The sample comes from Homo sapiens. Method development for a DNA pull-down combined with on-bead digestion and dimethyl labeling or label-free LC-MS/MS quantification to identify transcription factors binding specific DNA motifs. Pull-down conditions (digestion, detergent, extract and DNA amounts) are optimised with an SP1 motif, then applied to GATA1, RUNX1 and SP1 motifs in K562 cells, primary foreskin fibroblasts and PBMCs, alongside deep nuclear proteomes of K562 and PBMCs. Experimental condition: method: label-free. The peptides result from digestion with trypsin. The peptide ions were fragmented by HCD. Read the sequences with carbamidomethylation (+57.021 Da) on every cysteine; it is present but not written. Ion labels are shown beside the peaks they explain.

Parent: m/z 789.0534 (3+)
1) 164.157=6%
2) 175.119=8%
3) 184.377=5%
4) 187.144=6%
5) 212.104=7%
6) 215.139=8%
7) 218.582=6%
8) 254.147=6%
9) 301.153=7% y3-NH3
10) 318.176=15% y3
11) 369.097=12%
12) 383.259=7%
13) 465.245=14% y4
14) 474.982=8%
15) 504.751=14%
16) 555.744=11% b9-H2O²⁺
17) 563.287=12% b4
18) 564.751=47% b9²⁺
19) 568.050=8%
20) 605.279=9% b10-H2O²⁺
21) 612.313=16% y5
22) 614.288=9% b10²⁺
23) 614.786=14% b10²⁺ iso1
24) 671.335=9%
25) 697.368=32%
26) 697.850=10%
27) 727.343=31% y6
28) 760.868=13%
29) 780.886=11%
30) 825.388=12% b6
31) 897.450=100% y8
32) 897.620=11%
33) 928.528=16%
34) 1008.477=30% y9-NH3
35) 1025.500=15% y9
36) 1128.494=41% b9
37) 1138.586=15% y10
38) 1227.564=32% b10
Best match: RKYDFDSSEVLQGLDFFGNK [0.99]
Modifications: none
Mass error: -0.1 ppm
Explained intensity: 68%
Bonds covered: 10 of 19
Protein's organism: Homo sapiens
Precursor neutral mass: 2364.138 Da